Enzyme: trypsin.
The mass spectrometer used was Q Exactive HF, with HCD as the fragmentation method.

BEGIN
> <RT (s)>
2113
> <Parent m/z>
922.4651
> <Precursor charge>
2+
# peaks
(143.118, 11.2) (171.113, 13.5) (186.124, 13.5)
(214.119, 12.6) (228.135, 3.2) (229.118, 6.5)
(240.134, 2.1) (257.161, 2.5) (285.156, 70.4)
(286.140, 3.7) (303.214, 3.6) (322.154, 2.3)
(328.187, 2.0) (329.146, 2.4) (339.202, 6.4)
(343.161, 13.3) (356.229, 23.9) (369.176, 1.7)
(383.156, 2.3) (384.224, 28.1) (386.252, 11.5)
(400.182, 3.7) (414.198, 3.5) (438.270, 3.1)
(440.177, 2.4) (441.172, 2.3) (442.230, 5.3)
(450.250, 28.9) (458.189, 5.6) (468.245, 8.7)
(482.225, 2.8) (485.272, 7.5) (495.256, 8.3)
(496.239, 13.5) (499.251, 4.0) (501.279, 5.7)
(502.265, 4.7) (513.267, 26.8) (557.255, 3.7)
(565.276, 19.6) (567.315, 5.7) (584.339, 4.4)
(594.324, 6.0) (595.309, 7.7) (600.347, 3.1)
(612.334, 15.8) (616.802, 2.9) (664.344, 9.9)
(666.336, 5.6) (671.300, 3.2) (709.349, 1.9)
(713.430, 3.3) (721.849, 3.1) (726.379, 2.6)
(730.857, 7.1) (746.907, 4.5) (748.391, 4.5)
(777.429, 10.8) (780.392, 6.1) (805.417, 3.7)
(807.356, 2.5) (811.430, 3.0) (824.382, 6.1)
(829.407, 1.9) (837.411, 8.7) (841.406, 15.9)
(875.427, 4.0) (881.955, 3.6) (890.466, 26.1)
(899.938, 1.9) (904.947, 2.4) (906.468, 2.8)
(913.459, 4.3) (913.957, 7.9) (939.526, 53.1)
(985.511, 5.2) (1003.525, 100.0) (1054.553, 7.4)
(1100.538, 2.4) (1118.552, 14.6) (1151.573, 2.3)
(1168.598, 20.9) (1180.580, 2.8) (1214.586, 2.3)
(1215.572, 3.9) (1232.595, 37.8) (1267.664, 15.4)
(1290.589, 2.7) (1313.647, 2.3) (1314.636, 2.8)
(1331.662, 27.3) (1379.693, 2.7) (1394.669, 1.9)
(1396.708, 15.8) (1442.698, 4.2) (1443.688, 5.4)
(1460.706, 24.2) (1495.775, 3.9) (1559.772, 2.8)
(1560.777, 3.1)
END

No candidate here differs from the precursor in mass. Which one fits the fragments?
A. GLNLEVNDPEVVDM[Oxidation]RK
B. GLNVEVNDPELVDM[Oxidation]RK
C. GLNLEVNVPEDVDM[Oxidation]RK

B - GLNVEVNDPELVDM[Oxidation]RK. b and y ions that find a matching peak: 12 for A, 27 for B and 11 for C.

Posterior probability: 0.99
Peak labels: 1003.525 is y8; 285.156 is b3; 939.526 is y8-CH4SO; 1232.595 is y10; 450.250 is y3; 384.224 is b4; 1331.662 is y11; 513.267 is b5; 890.466 is precursor-CH4SO++; 1460.706 is y12; 356.229 is a4; 1168.598 is y10-CH4SO; 565.276 is y4; 841.406 is b8; 1396.708 is y12-CH4SO; 612.334 is b6; 1267.664 is y11-CH4SO; 1118.552 is y9; 171.113 is b2; 496.239 is b5-NH3; 186.124 is int. NV-CO; 343.161 is int. NVE; 214.119 is int. NV; 386.252 is y3-CH4SO; 143.118 is a2; 777.429 is y6; 664.344 is y5; 837.411 is y14++; 495.256 is b5-H2O; 913.957 is precursor-NH3++; 595.309 is b6-NH3; 485.272 is a5; 1054.553 is y9-CH4SO; 730.857 is y12++; 229.118 is int. VE; 824.382 is b8-NH3; 780.392 is y13++; 594.324 is b6-H2O; 501.279 is y4-CH4SO; 458.189 is int. EVND; 666.336 is y11++; 1443.688 is y12-NH3; 442.230 is int. NVEV; 985.511 is y8-H2O; 502.265 is y8++; 748.391 is y13-CH4SO++; 584.339 is a6; 913.459 is precursor-H2O++; 1442.698 is y12-H2O; 1215.572 is y10-NH3; 1495.775 is y13-CH4SO; 805.417 is y14-CH4SO++; 303.214 is y2; 713.430 is y6-CH4SO; 228.135 is int. LN; 721.849 is y12-H2O++; 600.347 is y5-CH4SO; 1560.777 is y13 iso1; 616.802 is y10++; 1314.636 is y11-NH3; 906.468 is y7; 1559.772 is y13; 1180.580 is b11; 726.379 is b7; 257.161 is a3; 329.146 is int. VND; 1100.538 is y9-H2O; 1313.647 is y11-H2O; 1214.586 is y10-H2O; 328.187 is int. VEV; 709.349 is b7-NH3; 1394.669 is b13